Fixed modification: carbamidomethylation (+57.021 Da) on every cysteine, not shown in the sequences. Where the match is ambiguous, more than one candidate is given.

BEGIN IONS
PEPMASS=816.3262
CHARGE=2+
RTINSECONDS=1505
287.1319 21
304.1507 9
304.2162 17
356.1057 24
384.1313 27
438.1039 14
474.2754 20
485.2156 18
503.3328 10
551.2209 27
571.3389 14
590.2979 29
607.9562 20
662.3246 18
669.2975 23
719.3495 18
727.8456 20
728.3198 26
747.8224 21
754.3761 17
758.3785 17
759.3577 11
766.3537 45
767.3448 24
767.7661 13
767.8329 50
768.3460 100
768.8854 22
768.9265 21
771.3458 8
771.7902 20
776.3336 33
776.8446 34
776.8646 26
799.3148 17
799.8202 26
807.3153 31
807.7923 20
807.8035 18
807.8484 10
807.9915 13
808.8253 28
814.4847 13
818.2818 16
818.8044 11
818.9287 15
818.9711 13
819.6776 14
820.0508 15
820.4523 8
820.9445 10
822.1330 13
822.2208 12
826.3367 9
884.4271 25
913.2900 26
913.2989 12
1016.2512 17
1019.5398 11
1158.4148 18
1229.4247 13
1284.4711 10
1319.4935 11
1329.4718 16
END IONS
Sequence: GRVY[+79.9663]NY[+79.9663]MNAVER, very likely
Calculated mass: 1630.6364 Da
Cleavages seen: 3 of 11
Protein match: Cytospin-A (SPECC1L, Q69YQ0)
Position in protein: 805-816
Protein's organism: Homo sapiens
Measured neutral mass: 1630.638 Da
Assigned peaks: y4+ (474.2754) | y6+ +MN (719.3495) | b6+ (913.2989) | b9+ +MNA (1229.4247) | y2-NH3+ (287.1319) | precursor-H3PO4++ (767.3448) | precursor-H2O++ (807.3153) | precursor-NH3++ (807.8035)

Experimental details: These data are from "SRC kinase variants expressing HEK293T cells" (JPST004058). The sample was taken from Homo sapiens. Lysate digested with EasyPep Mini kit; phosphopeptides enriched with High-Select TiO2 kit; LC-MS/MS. The sample: strain: HEK293T; material: cell lysate; extract: TiO2 phosphopeptide enrichment. enzyme=trypsin.